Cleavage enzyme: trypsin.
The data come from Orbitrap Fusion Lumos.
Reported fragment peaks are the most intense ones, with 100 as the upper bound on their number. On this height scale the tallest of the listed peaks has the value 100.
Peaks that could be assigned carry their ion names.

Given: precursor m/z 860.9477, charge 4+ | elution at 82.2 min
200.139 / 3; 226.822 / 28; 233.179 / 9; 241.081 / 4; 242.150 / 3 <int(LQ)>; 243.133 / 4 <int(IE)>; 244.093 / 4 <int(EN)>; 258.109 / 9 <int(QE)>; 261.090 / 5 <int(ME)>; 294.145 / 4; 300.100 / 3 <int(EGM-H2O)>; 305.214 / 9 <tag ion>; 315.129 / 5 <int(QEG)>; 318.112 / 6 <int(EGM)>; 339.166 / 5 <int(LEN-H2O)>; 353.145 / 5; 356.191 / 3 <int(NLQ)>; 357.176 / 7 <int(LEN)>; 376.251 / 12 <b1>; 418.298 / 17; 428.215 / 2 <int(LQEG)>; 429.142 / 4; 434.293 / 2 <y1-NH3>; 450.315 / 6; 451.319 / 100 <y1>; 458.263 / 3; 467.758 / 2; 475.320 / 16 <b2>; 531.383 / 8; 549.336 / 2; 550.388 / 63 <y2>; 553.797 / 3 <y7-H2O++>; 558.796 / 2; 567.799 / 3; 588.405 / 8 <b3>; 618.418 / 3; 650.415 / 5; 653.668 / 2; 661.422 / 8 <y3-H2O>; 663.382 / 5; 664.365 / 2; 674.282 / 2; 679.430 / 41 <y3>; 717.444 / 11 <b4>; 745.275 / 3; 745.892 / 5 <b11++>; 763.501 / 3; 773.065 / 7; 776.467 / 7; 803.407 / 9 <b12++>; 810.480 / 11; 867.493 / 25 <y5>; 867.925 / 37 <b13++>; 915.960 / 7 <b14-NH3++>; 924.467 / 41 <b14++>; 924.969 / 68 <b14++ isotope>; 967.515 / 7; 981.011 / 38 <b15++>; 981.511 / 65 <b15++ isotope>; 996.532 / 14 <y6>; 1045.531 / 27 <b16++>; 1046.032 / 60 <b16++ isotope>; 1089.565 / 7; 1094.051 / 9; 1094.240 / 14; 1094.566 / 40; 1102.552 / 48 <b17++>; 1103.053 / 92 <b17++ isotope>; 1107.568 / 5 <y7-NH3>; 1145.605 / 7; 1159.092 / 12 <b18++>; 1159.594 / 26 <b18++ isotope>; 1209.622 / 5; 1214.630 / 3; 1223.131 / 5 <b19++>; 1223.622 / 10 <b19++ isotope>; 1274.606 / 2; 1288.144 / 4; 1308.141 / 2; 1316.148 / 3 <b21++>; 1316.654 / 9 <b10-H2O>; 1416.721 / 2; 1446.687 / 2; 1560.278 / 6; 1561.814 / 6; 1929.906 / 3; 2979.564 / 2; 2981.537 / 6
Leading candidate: [+304.2071]-AVIESENSAERDQ[+0.9840]LLENLQEGMEVK[+304.2071] (almost certain)
Modifications: a TMTpro tag on the N-terminus, deamidation on Q13 and a TMTpro tag on K25; Mass error: -0.6 ppm; Backbone bonds with an ion: 18 of 24; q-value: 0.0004; Precursor neutral mass: 3439.762 Da; Order not fixed by the main ion series: S5-R11